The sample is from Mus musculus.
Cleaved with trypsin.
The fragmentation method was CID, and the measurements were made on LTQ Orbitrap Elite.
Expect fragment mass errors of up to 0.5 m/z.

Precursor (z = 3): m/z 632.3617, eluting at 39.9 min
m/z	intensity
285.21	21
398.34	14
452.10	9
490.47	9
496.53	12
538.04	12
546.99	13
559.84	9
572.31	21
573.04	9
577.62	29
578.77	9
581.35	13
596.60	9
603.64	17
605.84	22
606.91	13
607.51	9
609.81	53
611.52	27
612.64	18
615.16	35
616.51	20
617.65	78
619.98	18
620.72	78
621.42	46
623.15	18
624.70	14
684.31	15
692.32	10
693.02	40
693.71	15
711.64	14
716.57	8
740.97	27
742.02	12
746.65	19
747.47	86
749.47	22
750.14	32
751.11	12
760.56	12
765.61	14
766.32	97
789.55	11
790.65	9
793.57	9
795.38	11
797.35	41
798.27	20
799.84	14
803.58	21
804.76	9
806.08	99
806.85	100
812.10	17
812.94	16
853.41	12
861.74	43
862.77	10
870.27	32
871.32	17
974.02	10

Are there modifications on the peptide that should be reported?
Reportable modification: yes; carbamidomethylation on the N-terminus.

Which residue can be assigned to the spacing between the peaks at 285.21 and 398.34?
The spacing of 113.13 matches leucine or isoleucine (L/I), whose residue mass is 113.08.

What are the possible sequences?
- [Carbamidomethyl]-VQLLHTQNTSLINTKK [probable, 85%]
- another sequence or form [outside chance, 15%]

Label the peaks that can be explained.
m/z 285.21: b2+
m/z 398.34: b3+
m/z 490.47: y4+
m/z 496.53: b8++
m/z 546.99: b9++
m/z 624.70: y11++
m/z 693.02: y12++
m/z 716.57: y6+
m/z 749.47: b6+ or y13++
m/z 760.56: b13++
m/z 803.58: y7+
m/z 804.76: y7+ isotope
m/z 806.08: y14++
m/z 870.27: y15++

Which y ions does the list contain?
y4, y6, y7, y11, y12, y14 and y15.